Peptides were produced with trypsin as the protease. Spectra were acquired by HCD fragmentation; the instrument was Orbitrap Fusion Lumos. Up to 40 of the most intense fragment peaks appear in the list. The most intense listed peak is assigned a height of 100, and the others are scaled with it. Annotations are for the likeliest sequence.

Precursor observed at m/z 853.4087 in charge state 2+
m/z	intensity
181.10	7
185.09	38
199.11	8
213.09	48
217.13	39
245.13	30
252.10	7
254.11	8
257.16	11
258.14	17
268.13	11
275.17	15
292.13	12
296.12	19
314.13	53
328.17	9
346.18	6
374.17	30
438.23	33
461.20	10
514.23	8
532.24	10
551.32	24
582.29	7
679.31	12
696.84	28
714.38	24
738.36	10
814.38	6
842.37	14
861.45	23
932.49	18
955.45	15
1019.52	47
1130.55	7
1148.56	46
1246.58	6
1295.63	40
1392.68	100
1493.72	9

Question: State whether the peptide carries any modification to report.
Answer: No reportable modification.

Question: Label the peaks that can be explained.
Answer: 275.17 is y2 +QK; 438.23 is y3 +Y; 551.32 is y4 +L; 714.38 is y5 +Y; 861.45 is y6 +F; 932.49 is y7 +A; 1019.52 is y8 +S; 1148.56 is y9 +E; 1295.63 is y10 +F; 1392.68 is y11 +P; 696.84 is y11^2+; 1493.72 is y12 +T; 213.09 is b2 +DP; 314.13 is b3 +T; 257.16 is y2-H2O; 258.14 is y2-NH3; 1130.55 is y9-H2O; 738.36 is y12-H2O^2+; 296.12 is b3-H2O; 185.09 is a2; 181.10 is int. PT-H2O; 199.11 is int. PT; 217.13 is int. PF-CO; 245.13 is int. PF; 292.13 is int. YQ; 328.17 is int. TPF-H2O; 346.18 is int. TPF; 374.17 is int. PFE; 461.20 is int. PFES; 532.24 is int. PFESA; 679.31 is int. PFESAF

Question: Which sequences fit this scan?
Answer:
  DPTPFESAFYLYQK (very high)

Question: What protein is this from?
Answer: Large ribosomal subunit protein mL46 (CTHT_0026130, G0S6B2, Chaetomium thermophilum), residues 122 to 135.

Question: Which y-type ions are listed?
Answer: y2, y3, y4, y5, y6, y7, y8, y9, y10, y11 and y12.

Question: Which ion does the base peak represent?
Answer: Peak m/z 1392.68 -> y11: the last 11 residues (PFESAFYLYQK), charge 1+.